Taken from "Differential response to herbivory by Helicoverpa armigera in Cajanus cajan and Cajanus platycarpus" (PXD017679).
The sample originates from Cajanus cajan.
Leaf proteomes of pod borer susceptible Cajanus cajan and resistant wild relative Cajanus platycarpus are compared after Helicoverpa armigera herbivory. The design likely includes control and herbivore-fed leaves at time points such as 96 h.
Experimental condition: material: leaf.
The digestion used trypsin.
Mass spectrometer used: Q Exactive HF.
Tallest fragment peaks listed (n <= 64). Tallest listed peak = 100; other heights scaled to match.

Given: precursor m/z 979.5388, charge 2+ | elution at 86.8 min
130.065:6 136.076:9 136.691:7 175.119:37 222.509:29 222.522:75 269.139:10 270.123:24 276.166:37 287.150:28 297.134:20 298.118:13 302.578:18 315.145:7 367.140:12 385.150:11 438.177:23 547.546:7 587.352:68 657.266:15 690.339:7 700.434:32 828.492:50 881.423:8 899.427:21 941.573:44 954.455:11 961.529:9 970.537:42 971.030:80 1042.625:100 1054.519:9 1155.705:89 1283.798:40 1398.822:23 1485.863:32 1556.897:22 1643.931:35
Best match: QWSASDKLTLQLPLTTR
Probability correct: 0.99
Mods: none | Monoisotopic mass: 1957.0633 Da | Error: -0.1 ppm | Backbone bonds with an ion: 13 of 16 | From protein: Uncharacterized protein (KK1_010387, A0A151TVQ5) | Protein positions: 579-595 | Species: Cajanus cajan | Measured neutral mass: 1957.063 Da
Peak labels:
ion	m/z
y1	175.119
y2	276.166
y5	587.352
y6	700.434
y7	828.492
y8	941.573
y9	1042.625
y10	1155.705
y11	1283.798
y12	1398.822
y13	1485.863
y14	1556.897
y15	1643.931
b2	315.145
b2-18	297.134
b2-17	298.118
b3-17	385.150
b6-18	657.266
b8-17	899.427
a2	287.150
prec-18^2	970.537
prec-17^2	971.030